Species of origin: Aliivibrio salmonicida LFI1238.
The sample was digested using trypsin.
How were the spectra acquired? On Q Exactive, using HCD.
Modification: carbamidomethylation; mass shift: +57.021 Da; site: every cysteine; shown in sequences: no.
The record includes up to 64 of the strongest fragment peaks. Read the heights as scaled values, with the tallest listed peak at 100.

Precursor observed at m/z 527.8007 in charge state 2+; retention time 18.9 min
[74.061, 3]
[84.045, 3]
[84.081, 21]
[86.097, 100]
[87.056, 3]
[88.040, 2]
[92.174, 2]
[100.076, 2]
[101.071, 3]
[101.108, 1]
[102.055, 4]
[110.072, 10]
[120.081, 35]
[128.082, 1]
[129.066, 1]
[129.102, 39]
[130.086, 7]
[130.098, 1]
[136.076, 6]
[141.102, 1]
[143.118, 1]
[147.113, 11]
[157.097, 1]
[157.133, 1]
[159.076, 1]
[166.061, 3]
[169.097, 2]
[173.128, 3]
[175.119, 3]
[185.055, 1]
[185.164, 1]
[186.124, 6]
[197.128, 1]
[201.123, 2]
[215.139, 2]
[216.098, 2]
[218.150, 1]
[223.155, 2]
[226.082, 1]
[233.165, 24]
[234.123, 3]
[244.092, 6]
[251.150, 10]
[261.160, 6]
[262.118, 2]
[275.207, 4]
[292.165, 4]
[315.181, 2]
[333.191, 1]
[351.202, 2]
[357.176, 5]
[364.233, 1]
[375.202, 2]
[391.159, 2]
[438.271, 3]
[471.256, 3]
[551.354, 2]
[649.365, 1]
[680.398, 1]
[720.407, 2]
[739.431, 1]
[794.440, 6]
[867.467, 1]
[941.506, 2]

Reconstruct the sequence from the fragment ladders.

Since the precursor at m/z 527.8007 has charge 2+, its neutral mass is 1053.587 Da.

y ladder, read from the C-terminal end, beginning with water plus a proton (19.018):
y1 147.113: +128.095 = K
y2 275.207: +128.094 = K
y3 438.271: +163.064 = Y
y4 551.354: +113.083 = L/I
y5 680.398: +129.044 = E
y6 794.440: +114.042 = N
y7 941.506: +147.066 = F
From the end of the y ladder to the whole peptide (MH+): 113.09 = L/I

b series, N-terminal residue first, counted from a proton (1.007):
b2 261.160: +260.153 = tentatively F + L/I, order unknown
b3 375.202: +114.042 = N

So the match is IFNELYKK, and its mass works out to 1053.586 Da. The mass differences alone cannot distinguish L from I.

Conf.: secure, 99%
What each peak is: 147.113 = y1 | 275.207 = y2 | 438.271 = y3 | 551.354 = y4 | 680.398 = y5 | 794.440 = y6 | 941.506 = y7 | 471.256 = y7^2+ | 261.160 = b2 | 375.202 = b3 | 129.102 = y1-H2O | 130.086 = y1-NH3 | 233.165 = a2 | 216.098 = internal NE-CO | 226.082 = internal NE-H2O | 234.123 = internal FN-CO | 244.092 = internal NE | 262.118 = internal FN | 292.165 = internal YK | 357.176 = internal NEL | 391.159 = internal FNE | 84.045 = immonium E-H2O | 84.081 = immonium K-NH3 | 86.097 = immonium L/I | 87.056 = immonium N | 101.108 = immonium K | 102.055 = immonium E | 120.081 = immonium F | 136.076 = immonium Y